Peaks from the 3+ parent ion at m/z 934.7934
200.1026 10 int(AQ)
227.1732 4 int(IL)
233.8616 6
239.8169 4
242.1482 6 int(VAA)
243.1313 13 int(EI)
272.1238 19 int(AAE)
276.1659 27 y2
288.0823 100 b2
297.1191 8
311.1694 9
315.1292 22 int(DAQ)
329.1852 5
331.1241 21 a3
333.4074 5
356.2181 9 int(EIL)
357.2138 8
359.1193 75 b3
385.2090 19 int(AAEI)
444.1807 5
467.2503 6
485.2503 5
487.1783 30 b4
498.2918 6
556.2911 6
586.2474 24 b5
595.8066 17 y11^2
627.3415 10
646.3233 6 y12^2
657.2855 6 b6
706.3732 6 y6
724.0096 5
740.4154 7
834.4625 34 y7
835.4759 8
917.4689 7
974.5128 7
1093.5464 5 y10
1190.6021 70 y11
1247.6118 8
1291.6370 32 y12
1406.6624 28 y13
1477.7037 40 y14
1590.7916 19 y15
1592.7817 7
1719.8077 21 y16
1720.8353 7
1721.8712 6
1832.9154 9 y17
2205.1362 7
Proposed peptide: (carb)-EDAQVAAEILEIADTPSGDKTSLETR
Estimated probability: 99%
Theoretical neutral mass: 2801.3567 Da; Error: +0.6 ppm; Explained intensity: 82%; Measured neutral mass: 2801.358 Da; Residues whose order the peaks leave open: E1-D2, A7-I9, S17-D19, T21-E24, T25-R26

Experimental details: Sample organism: Homo sapiens. Recorded for this sample: material: lung tissue; clinical group: lung squamous cell carcinoma tumor; method: label-free LC-MS/MS, Q Exactive, basic reversed-phase fractionation; fraction: bRPLC fraction 06. Digestion: trypsin. Fragmentation technique: HCD.